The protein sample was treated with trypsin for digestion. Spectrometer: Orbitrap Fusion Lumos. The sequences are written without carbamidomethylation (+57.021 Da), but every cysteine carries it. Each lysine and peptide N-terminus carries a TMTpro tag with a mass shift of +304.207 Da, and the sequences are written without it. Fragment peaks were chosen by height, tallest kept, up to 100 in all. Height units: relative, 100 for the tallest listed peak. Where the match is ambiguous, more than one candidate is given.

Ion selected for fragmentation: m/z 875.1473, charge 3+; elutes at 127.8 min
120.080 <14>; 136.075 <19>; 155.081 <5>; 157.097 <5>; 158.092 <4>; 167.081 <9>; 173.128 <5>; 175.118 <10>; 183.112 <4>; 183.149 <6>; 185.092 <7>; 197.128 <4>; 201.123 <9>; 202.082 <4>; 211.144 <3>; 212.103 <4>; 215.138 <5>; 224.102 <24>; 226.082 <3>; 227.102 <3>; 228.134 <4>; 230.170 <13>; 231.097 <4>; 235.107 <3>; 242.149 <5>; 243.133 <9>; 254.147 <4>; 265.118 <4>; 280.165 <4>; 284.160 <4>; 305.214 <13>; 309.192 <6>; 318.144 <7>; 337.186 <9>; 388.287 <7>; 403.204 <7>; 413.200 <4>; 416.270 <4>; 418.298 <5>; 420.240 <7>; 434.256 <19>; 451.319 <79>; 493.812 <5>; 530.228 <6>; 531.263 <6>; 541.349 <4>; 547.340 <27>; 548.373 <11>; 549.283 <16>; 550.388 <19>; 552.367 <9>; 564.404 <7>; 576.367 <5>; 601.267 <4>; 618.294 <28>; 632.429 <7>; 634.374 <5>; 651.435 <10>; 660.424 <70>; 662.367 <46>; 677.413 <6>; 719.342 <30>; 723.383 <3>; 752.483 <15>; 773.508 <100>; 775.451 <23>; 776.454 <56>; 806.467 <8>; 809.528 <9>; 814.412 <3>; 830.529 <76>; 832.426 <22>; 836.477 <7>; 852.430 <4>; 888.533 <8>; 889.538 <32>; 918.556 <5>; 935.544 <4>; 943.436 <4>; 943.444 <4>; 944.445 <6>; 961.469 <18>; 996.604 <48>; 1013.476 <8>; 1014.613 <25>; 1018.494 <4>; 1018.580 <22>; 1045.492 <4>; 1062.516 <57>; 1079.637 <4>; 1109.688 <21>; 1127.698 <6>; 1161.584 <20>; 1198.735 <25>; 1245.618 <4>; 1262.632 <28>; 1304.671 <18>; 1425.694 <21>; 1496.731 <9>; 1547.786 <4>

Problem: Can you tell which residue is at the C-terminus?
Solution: Arginine (R).

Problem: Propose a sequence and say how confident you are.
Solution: ELLLGPSIAYTVTELTSQNNR
Confidence: 99%
Alternatives: none

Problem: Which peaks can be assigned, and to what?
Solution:
136.08 imm(Y)
155.08 int(GP)
157.10 int(PS-CO)
158.09 y1-NH3
167.08 int(PS-H2O)
173.13 int(SI-CO)
175.12 y1
183.11 int(SI-H2O)
185.09 int(PS)
197.13 int(LT-H2O)
201.12 int(SI)
215.14 int(LT)
231.10 int(TE)
235.11 int(AY)
243.13 int(EL)
265.12 int(YT)
305.21 tag ion
403.20 y3
434.26 b1
531.26 y4
547.34 b2
601.27 y5-NH3
618.29 y5
632.43 a3
660.42 b3
719.34 y6
773.51 b4
814.41 y7-H2O
830.53 b5
832.43 y7
944.45 y8-NH3
961.47 y8
996.60 b7-H2O
1014.61 b7
1045.49 y9-NH3
1062.52 y9
1109.69 b8-H2O
1127.70 b8
1161.58 y10
1198.74 b9
1262.63 y11
1425.69 y12
1496.73 y13

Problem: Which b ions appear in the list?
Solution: b1, b2, b3, b4, b5, b7, b8 and b9.

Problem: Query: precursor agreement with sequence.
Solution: Theory gives m/z 875.1469; the error is then +0.4 ppm.

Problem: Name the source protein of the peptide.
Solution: Conserved oligomeric Golgi complex subunit 3 (Cog3, Q8CI04), residues 332 to 352.

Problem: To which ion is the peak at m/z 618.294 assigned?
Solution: Ion: y5. m/z: 618.294. Corresponds to the last 5 residues (SQNNR), charge 1+.